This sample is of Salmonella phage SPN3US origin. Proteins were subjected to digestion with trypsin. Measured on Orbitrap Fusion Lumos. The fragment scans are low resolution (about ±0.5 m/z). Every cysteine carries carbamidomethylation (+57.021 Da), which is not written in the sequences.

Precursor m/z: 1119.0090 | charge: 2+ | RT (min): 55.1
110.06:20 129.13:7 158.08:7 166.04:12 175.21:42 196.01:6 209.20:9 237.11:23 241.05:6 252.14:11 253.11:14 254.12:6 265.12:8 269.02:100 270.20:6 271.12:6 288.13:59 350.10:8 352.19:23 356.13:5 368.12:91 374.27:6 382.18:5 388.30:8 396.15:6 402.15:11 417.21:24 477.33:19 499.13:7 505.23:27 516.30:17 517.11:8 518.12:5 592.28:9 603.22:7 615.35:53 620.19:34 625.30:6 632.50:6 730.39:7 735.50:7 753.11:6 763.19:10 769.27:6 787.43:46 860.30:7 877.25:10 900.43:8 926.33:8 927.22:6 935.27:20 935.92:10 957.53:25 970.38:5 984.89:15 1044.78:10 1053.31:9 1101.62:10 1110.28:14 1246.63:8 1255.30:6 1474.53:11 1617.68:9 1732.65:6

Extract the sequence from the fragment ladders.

Precursor m/z = 1119.0090, charge = 2+, neutral mass = 2236.003 Da.

We read the y series from the C-terminus, starting from water plus a proton (19.018):
y1 175.21: +156.19 = R
y2 288.13: +112.92 = L/I
y3 417.21: +129.08 = E
y4 516.30: +99.09 = V
y5 615.35: +99.05 = V
y6 730.39: +115.04 = D
y7 787.43: +57.04 = G
y8 900.43: +113.00 = L/I
y9 957.53: +57.10 = G
y11 1246.63: +289.10 = a mass that would fit C(+57.02) + E
y13 1474.53: +227.90 = a mass that would fit D + L/I, or E + V, or M + P, or N + N
y? 1617.68: +143.15 = a gap, not read here
y? 1732.65: +114.97 = D
Subtracting the last y ion from MH+: 504.36 = a gap, not read here

b series, read from the N-terminus, starting from a proton (1.007):
b2 269.02: +268.01 = a mass that would fit H + M
b3 368.12: +99.10 = V
b4 505.23: +137.11 = H
b5 620.19: +114.96 = D
b? 763.19: +143.00 = a gap, not read here
b? 877.25: +114.06 = N

b 877.25 plus y 1246.63 differs from the neutral mass plus two protons by 114.14 = N

Sequence with mass gaps: [268.01 Da]VHD[143.00 Da]NN[289.10 Da]GLGDVVELR. L = Leu or Ile.

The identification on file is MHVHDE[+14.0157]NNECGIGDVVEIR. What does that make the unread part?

268.01 Da is MH, whose residues add up to 268.099.
143.00 Da is E[+14.0157], whose residues add up to 143.058.
289.10 Da is EC[+57.0215], whose residues add up to 289.073.
Peptide mass: 2236.000 Da (calculated).

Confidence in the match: 90%
Matched peaks:
ion	m/z
Imm-H	110.06
y1-17	158.08
y1	175.21
a2	241.05
b2	269.02
y2	288.13
b3-18	350.10
b3	368.12
y3	417.21
a4	477.33
b4	505.23
y4	516.30
y4 isotope	517.11
a5	592.28
b5-17	603.22
y5	615.35
b5	620.19
y6	730.39
b6	763.19
y7-18	769.27
y7	787.43
b7-17	860.30
b7	877.25
y8	900.43
y16-18^2+	926.33
y16^2+	935.27
y9	957.53
y17^2+	984.89
y18^2+	1053.31
precursor-18^2+	1110.28
y11	1246.63
y13	1474.53
y14	1617.68
y15	1732.65